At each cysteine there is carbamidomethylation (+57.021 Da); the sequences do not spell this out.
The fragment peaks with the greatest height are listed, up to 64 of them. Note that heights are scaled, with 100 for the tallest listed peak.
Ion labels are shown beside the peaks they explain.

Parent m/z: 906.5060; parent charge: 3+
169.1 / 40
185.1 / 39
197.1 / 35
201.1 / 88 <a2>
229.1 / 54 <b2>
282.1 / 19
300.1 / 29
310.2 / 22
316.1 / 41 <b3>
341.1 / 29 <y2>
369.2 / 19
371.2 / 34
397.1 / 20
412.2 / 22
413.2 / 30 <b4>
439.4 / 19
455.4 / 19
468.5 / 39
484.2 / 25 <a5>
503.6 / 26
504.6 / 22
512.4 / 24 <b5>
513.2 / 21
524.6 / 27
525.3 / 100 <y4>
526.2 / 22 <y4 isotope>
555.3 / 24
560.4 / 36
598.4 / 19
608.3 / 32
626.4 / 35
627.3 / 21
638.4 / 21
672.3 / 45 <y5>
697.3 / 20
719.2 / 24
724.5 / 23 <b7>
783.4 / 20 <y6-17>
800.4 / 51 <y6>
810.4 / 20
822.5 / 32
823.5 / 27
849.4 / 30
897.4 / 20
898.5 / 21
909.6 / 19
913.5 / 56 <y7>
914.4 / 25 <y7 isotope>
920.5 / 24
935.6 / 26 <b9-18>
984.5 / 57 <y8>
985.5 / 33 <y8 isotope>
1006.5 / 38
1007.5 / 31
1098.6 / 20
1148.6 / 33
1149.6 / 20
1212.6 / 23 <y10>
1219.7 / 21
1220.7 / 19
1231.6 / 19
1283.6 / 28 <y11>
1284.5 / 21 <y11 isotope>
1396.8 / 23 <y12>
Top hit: DLSPVIVTQLALAIADLALQM(+15.99)PSWK(+8.01) - 99%
Precursor error: -0.1 ppm | Bonds covered: 14 of 24 | From protein: Transportin-3 (TNPO3, Q9Y5L0) | Residues whose order the peaks leave open: D1-L2, I6-V7, T8-A13, D16-L17, P22-S23, W24-K25

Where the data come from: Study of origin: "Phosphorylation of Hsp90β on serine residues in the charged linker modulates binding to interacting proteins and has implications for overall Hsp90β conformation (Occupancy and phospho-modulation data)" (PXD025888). Sample origin: Homo sapiens. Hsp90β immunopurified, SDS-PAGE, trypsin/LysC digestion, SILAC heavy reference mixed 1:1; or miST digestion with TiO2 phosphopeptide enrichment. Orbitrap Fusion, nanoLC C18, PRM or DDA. Instrument = Orbitrap Fusion. Low-resolution MS/MS; allow 0.5 m/z on fragment masses.